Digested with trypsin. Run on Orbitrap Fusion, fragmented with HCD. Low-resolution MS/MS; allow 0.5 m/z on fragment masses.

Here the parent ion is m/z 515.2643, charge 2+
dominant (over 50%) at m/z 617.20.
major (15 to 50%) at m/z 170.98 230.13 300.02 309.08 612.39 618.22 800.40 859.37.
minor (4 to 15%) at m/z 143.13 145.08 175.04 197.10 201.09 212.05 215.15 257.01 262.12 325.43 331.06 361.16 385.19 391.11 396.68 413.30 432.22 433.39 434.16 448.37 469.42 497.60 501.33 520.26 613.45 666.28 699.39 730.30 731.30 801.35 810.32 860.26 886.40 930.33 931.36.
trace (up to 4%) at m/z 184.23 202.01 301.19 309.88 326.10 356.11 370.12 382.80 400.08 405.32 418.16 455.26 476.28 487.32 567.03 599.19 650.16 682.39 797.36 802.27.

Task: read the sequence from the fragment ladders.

From precursor m/z 515.2643 and charge 2+, the neutral mass comes to 1028.514 Da.

y series, read from the C-terminus, beginning at water plus a proton (19.018):
y1 175.04: +156.02 = R
y2 262.12: +87.08 = S
y3 391.11: +128.99 = E
y4 520.26: +129.15 = E
y5 617.20: +96.94 = P
y6 730.30: +113.10 = L/I
y7 859.37: +129.07 = E
y8 930.33: +70.96 = A
From: last y ion; to: whole peptide (MH+); difference: 99.19 = V

b series from the N-terminal end, starting value H+ (1.007):
b2 170.98: +169.97 = possibly A + V, or G + L/I
b3 300.02: +129.04 = E
b4 413.30: +113.28 = L/I

The matching peptide is VAEIPEESR; 1028.514 Da is its calculated mass. Caveat: nothing in these steps tells L from I.

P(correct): 99%
Identified fragments:
y5 617.20
b2 170.98
b3 300.02
y5 13C 618.22
y7 859.37
y5^2+ 309.08
a2 143.13
y6 730.30
y3 391.11
y7 13C 860.26
y2 262.12
b4 413.30
y8 930.33
y1 175.04
y4 520.26
a4 385.19
y5-H2O 599.19